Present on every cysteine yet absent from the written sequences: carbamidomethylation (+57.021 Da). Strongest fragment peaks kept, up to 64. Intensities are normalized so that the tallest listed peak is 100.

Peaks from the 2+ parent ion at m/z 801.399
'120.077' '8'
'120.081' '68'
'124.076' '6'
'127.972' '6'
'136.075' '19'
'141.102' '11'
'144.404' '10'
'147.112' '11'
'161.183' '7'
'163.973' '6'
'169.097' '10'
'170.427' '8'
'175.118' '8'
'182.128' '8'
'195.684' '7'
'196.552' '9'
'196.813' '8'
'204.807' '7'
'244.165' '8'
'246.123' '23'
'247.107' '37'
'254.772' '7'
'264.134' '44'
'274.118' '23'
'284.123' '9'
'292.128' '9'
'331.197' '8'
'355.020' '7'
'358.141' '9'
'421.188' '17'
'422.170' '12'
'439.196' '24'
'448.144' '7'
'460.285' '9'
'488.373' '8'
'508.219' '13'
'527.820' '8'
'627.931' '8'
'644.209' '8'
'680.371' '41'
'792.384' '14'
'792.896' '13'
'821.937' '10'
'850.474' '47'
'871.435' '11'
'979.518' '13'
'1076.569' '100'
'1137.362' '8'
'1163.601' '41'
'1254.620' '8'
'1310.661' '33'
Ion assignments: 175.12 y1, 460.29 y4, 680.37 y6, 850.47 y8, 979.52 y9, 1076.57 y10, 1163.60 y11, 1310.66 y12, 292.13 b2, 439.20 b3, 274.12 b2-18, 421.19 b3-18, 422.17 b3-17, 508.22 b4-18, 264.13 a2, 284.12 internal-PEG, 120.08 imm(F), 136.08 imm(Y)
Proposed peptide: QYFSPEGIGYSVVR, firm
Modified residues: none
Molecular formula: C74H108N18O22
Intensity explained: 62%
Organism: Sparus aurata
Precursor neutral mass: 1600.783 Da
Stretches of unproven order: Q1-Y2, G7-I8, G9-Y10, S11-V13

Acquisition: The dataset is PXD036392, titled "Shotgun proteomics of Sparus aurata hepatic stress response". Sample species: Sparus aurata. Label-free shotgun proteomics of gilthead seabream liver to characterise the hepatic stress response. Three separate trials (overcrowding, repeated net handling with air exposure, and hypoxia) each compared a control group with a challenged group in triplicate tanks, with two fish sampled per tank. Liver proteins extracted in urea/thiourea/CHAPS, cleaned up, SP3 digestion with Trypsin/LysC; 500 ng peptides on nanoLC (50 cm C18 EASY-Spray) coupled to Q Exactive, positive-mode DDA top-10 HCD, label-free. Sample details: material: liver; trial: hypoxia; time: 48 h. Protease for the digest: trypsin. Spectrometer: Q Exactive.